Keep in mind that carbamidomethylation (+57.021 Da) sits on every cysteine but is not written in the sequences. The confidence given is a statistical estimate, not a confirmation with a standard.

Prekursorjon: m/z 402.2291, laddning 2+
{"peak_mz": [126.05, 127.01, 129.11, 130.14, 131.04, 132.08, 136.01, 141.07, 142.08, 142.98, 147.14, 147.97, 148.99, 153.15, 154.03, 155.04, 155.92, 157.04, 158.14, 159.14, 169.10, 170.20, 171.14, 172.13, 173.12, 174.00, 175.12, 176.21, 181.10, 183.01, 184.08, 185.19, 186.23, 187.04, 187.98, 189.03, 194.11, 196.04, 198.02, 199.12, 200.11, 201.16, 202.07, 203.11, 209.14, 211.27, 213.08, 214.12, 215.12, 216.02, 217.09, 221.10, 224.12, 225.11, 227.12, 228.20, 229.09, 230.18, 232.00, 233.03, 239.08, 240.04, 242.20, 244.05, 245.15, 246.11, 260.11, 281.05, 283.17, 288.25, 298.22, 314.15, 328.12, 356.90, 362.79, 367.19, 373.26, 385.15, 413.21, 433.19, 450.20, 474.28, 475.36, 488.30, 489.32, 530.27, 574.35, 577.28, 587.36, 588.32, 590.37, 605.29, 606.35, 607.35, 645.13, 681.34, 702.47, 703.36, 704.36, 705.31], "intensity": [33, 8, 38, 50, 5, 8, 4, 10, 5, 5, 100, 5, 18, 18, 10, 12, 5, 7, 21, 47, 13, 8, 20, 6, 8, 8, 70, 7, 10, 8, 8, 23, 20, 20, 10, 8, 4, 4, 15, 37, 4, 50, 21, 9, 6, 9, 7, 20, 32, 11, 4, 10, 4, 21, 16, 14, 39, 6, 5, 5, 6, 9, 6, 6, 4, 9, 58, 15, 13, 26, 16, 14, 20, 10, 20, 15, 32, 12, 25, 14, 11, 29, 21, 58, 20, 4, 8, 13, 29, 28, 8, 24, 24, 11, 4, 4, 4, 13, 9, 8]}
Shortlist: {"ESVDLIK": "99%"}
Elemental formula: C35H62N8O13
Monoisotopic mass: 802.4436 Da
Mass error: +0.0 ppm
Backbone bonds with an ion: 5 of 6
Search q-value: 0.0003
Protein: Acyl-CoA synthase (MSMEG_5114, A0R2H4)
Position in protein: 371-377
Neutral mass: 802.444 Da
Peak annotations: 147.14 y1, 260.11 y2, 488.30 y4, 129.11 y1-H2O, 199.12 b2-H2O, 373.26 y3, 587.36 y5, 489.32 y4 M+1, 298.22 b3-H2O, 242.20 y2-H2O, 217.09 b2

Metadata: The sample analysed here came from Mycolicibacterium smegmatis. Digestion protease: trypsin. Acquisition was done on Orbitrap Fusion. Fragment m/z values are accurate only to about 0.5.